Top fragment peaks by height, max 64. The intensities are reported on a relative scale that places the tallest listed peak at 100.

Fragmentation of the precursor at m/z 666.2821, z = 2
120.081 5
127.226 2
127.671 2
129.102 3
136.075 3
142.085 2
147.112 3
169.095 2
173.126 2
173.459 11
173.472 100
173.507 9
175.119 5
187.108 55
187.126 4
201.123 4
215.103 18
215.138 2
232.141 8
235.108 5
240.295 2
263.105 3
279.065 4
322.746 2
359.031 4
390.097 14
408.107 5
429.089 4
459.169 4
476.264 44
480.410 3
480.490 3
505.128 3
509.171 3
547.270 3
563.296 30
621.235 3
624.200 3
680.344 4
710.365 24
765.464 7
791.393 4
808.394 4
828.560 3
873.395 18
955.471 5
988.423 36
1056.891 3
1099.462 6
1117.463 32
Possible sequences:
1) DVEDM[+31.9898]FSPFGR (fairly high, 90%)
Molecular formula: C57H82N14O21S
Precursor mass error: -0.2 ppm
Explained intensity: 59%
Species: Sus scrofa
Neutral mass: 1330.550 Da
Peak assignments: 175.119 y1 | 232.141 y2 | 476.264 y4 | 563.296 y5 | 710.365 y6 | 873.395 y7 | 988.423 y8 | 1117.463 y9 | 215.103 b2 | 459.169 b4 | 1099.462 y9-H2O | 187.108 a2 | 235.108 int. FS | 279.065 int. DM[+31.9898] | 390.097 int. EDM[+31.9898]-H2O | 408.107 int. EDM[+31.9898] | 120.081 immonium F

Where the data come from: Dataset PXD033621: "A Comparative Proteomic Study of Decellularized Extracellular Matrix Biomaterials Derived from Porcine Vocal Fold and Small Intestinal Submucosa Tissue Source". The origin of the sample is Sus scrofa. Recorded for this sample: material: small intestinal submucosa; treatment: decellularized (commercial). The proteins had been digested by trypsin. MS instrument: Orbitrap Fusion.